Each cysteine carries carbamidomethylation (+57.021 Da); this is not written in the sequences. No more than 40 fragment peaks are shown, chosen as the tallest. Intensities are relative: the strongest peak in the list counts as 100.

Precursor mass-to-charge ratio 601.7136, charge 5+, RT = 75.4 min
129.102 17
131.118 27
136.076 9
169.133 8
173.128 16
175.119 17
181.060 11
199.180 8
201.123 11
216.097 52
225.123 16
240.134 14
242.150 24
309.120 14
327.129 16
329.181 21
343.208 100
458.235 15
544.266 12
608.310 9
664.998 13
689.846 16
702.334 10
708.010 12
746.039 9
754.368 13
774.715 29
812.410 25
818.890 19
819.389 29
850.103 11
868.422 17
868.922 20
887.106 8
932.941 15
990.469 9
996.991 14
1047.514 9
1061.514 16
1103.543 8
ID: LQSQLLSIEKEVEEYKNFRPDDPAR
Confidence: 99%
Backbone bonds with an ion: 17 of 24 | Organism: Homo sapiens
Assignments: 175.119 (y1) | 343.208 (y3) | 458.235 (y4) | 544.266 (y9²⁺) | 608.310 (y10²⁺) | 689.846 (y11²⁺) | 754.368 (y12²⁺) | 818.890 (y13²⁺) | 868.422 (y14²⁺) | 932.941 (y15²⁺) | 996.991 (y16²⁺) | 664.998 (y16³⁺) | 1061.514 (y17²⁺) | 708.010 (y17³⁺) | 774.715 (y19³⁺) | 812.410 (y20³⁺) | 850.103 (y21³⁺) | 242.150 (b2) | 329.181 (b3) | 225.123 (b2-NH3) | 173.128 (internal-LS-CO) | 201.123 (internal-LS) | 216.097 (internal-QS) | 136.076 (imm(Y)) | 819.389 (y13²⁺ isotope) | 868.922 (y14²⁺ isotope)

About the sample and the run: Taxon: Homo sapiens. Sample details: clinical group: histologically normal; time: adult; material: spinal cord; extract: basic reversed-phase peptide fractionation; method: basic reversed-phase fractionation, LTQ Orbitrap Elite; fraction: 15. Enzyme: trypsin. Dissociation method: HCD.